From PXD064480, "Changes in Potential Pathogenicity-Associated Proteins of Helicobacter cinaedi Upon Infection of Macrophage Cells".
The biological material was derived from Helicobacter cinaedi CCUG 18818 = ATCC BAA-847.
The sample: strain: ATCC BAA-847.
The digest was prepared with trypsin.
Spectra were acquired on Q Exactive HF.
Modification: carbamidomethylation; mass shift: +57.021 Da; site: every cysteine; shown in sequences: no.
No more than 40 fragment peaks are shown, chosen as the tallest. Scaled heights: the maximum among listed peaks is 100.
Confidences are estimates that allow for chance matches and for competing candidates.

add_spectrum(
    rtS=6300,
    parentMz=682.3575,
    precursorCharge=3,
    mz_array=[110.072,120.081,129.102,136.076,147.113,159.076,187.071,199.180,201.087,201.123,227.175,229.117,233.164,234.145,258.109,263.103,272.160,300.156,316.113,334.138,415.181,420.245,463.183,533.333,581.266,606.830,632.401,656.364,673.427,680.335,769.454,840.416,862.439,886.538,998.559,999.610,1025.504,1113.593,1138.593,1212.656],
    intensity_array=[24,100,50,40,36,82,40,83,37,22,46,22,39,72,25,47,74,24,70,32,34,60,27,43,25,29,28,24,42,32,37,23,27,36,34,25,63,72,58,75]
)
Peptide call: TGLFDAEVVDTQHVISVSK [99%]
Modified residues: none
Calculated monoisotopic mass: 2044.0477 Da
Precursor error: +1.5 ppm
Share of listed intensity explained: 68%
Bond coverage: 12 of 18
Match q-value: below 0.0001
Neutral mass: 2044.051 Da
Fragment matches:
- y1, 147.113
- y2, 234.145
- y4, 420.245
- y5, 533.333
- y6, 632.401
- y7, 769.454
- y9, 998.559
- y10, 1113.593
- y11, 1212.656
- y11 2+, 606.830
- y12 2+, 656.364
- b2, 159.076
- b3, 272.160
- y1-H2O, 129.102
- internal DA, 187.071
- internal AE, 201.087
- internal IS, 201.123
- internal EV, 229.117
- internal FD, 263.103
- internal AEV, 300.156
- internal DAE, 316.113
- internal FDA, 334.138
- internal DAEV, 415.181
- internal FDAE, 463.183
- immonium H, 110.072
- immonium F, 120.081